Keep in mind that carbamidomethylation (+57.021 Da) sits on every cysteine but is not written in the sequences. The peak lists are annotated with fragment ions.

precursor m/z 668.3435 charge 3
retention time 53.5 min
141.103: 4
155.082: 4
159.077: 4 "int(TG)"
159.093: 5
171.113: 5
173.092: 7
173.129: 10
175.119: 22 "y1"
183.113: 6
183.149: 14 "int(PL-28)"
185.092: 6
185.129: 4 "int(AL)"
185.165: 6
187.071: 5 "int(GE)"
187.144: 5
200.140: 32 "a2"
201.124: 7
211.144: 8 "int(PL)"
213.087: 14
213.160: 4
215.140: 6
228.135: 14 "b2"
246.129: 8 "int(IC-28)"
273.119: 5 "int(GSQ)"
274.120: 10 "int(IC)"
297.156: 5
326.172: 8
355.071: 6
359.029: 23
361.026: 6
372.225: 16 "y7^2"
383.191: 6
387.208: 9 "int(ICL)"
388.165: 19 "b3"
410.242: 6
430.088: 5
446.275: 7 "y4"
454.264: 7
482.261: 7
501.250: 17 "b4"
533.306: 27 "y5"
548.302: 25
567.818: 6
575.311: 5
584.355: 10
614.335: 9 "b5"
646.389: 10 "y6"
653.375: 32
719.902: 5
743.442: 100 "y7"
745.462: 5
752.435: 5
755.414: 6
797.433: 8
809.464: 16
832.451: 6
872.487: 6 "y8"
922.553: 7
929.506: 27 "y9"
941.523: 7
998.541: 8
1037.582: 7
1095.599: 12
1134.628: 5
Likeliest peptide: NICLISTGSQGEPLSALSR (0.99)
Modifications: only the fixed ones
Chemical formula: C83H143N25O30S
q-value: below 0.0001
From protein: Ribonuclease J (rnj, Q0RDU7)
Protein positions: 302-320
Organism: Frankia alni
Neutral mass: 2002.009 Da
Probably co-isolated: SLPDLGVPNLGPR, 2+, precursor 667.87. Ions: 201.124 = b2 | 653.375 = y6 | 809.464 = y8 | 922.553 = y9 | 1037.582 = y10 | 1134.628 = y11

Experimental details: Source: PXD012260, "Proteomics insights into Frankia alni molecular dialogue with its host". The sample analysed here came from Frankia alni ACN14a. Sample conditions: strain: ACN14a. Proteins were subjected to digestion with trypsin. The mass spectrometer used for acquisition was Q Exactive.